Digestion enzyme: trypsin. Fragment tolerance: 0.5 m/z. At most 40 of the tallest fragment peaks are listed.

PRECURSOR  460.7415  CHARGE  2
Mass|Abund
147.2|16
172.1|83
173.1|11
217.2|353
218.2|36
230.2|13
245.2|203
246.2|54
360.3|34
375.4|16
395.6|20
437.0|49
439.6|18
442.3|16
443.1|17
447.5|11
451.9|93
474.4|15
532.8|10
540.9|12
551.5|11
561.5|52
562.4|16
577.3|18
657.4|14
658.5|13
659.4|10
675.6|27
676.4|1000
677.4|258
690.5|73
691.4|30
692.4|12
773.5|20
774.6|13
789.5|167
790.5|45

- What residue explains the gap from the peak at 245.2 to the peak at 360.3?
  The two peaks differ by 115.1; this matches aspartate (D), residue mass 115.0.

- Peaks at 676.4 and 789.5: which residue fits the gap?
  The residue matching the gap of 113.1 is leucine or isoleucine (L/I), residue mass 113.1.

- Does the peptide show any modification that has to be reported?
  None.

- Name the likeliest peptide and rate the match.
  MIDSVEVK
Confidence: secure, 99%
Could also be: none

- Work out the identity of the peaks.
  217.2 → a(2)
245.2 → b(2)
246.2 → y(2)
360.3 → b(3)
375.4 → y(3)
395.6 → y(7)^2+
451.9 → precursor-18^2+
561.5 → y(5)
562.4 → y(5) isotope
675.6 → b(6)
676.4 → y(6)
677.4 → y(6) isotope
789.5 → y(7)
790.5 → y(7) isotope